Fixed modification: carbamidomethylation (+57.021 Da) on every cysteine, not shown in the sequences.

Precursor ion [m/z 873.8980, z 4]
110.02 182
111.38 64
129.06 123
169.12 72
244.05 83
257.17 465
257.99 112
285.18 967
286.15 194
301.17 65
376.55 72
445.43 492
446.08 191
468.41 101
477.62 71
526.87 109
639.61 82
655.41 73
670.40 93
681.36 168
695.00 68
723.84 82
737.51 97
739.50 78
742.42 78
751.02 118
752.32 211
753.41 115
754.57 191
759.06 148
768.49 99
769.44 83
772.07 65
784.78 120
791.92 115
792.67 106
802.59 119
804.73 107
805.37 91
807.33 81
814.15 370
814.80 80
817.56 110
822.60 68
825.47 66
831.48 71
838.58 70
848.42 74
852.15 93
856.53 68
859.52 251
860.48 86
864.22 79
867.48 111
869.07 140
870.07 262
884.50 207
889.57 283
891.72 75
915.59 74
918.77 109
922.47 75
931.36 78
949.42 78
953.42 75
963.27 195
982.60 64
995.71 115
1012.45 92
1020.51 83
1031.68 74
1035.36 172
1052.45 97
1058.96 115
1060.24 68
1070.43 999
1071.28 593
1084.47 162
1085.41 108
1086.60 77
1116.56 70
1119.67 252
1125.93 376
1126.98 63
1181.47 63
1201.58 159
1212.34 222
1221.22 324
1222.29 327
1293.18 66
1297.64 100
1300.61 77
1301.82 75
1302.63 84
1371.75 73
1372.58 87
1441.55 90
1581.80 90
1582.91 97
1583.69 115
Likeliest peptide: HFPEAGIHYPDSTTGDGKPLATDYN[Deamidated]GNCSLEK
ID confidence: 90%
Chemical formula: C151H222N40O54S; Monoisotopic mass: 3491.5576 Da; Error: +1.5 ppm; Matched intensity: 37%; Bonds covered: 10 of 31; Taxon: Homo sapiens; Measured neutral mass: 3491.563 Da; Order taken from the database: H1-F2, P3-I7, P10-T13, T14-D16, G17-K18, P19-L20, A21-Y24, G26-K32
Marked peaks: y30 3+ at 1070.43; b2 at 285.18; b8 2+ at 445.43; a2 at 257.17; y23 2+ at 1221.22; b8 at 889.57; b7 at 752.32; y16 2+ at 884.50; imm(H) at 110.02; y19 3+ at 681.36; y24 3+ at 869.07; y1-H2O at 129.06; b7 iso1 at 753.41; b19-H2O 2+ at 995.71; y14 2+ at 791.92; b9 2+ at 526.87; b9 at 1052.45; y12 at 1372.58; y24 2+ at 1302.63; y7 at 807.33; y23 3+ at 814.80; y8 at 922.47

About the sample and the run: Species sampled: Homo sapiens. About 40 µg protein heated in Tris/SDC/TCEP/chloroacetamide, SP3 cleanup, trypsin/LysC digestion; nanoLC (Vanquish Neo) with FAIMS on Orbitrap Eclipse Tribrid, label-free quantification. The sample was digested using trypsin. For these measurements the instrument was Orbitrap Eclipse and fragmentation was done by HCD. Fragment tolerance: 0.5 m/z.